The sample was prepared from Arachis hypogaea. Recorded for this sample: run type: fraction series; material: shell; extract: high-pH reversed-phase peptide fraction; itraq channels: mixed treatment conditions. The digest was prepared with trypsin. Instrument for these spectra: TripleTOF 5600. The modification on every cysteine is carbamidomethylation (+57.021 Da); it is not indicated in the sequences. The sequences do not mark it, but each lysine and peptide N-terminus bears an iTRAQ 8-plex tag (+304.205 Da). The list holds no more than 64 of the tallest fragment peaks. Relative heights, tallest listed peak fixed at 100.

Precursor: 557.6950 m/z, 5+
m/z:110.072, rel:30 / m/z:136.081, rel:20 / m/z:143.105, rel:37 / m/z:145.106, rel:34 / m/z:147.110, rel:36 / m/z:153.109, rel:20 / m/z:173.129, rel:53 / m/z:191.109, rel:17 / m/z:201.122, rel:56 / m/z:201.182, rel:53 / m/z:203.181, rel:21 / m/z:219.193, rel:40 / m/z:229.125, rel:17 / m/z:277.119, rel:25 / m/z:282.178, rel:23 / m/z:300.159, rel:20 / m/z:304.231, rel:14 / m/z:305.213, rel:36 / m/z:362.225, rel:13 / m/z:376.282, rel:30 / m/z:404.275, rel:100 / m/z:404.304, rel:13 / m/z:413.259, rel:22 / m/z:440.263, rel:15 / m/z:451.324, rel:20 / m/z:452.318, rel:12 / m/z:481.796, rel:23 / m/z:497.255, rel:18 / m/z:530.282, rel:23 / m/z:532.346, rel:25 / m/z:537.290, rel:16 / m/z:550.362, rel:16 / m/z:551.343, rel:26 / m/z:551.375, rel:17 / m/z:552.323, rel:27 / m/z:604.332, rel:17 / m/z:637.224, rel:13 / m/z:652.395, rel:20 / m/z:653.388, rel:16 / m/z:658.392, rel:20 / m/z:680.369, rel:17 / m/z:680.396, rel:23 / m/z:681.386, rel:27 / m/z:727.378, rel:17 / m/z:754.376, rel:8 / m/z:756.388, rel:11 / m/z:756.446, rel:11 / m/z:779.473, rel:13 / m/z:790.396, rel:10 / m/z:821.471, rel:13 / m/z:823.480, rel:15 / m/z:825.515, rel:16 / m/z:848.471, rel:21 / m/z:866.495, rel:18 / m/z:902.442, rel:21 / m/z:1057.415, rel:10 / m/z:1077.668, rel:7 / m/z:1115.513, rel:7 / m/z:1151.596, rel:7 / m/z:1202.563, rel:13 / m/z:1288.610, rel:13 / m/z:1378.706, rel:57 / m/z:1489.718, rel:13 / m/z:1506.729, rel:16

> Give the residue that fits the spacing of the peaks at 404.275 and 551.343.
The gap amounts to 147.068; the matching residue is phenylalanine (F) at residue mass 147.068.

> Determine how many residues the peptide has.
19 residues.

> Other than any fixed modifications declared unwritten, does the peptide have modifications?
Negative.

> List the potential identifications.
VFEVSLADLQGDEDHAFRK, 99%

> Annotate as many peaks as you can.
404.275: b1; 1378.706: y9; 305.213: whole tag; 376.282: a1; 110.072: imm H; 551.343: b2; 481.796: y5^2; 680.396: b3; 413.259: y4^2; 848.471: b5-H2O; 652.395: a3; 451.324: y1; 866.495: b5; 825.515: y4; 1489.718: y10-NH3; 779.473: b4

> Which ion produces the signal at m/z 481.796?
Ion: y5^2. m/z: 481.796. Corresponds to the last 5 residues (HAFRK), charge 2+.

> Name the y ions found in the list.
y1, y4, y5 and y9.